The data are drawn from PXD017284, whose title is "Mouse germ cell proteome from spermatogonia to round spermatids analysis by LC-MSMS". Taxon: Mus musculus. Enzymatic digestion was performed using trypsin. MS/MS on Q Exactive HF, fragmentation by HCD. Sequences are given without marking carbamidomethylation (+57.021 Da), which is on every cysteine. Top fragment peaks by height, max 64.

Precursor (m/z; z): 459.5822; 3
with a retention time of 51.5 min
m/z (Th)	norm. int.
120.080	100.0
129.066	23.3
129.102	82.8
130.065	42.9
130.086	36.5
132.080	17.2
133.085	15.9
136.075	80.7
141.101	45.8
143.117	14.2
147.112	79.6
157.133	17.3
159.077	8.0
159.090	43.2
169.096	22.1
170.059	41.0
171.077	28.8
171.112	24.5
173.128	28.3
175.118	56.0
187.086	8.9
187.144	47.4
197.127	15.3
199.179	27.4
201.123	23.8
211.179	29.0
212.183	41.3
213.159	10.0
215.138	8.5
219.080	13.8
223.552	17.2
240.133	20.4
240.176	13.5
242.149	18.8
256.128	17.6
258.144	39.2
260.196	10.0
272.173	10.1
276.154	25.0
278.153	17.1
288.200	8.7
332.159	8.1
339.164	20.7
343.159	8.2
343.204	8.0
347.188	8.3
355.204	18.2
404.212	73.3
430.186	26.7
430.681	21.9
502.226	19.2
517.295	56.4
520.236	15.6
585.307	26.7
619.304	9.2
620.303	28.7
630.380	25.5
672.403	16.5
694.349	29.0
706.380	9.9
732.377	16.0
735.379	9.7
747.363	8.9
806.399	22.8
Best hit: YPASTVQILGAEK (prob. 0.99)
Chemical formula: C62H101N15O20
Precursor mass error: -7.2 ppm
Taxon: Mus musculus
Assignments: 129.102 y1-H2O; 130.086 y1-NH3; 136.075 Imm-Y; 147.112 y1; 242.149 internal-LGA; 256.128 internal-PAS; 258.144 y2-H2O; 276.154 y2; 332.159 b3; 347.188 y3; 404.212 y4; 502.226 b5-H2O; 517.295 y5; 520.236 b5; 619.304 b6; 630.380 y6; 747.363 b7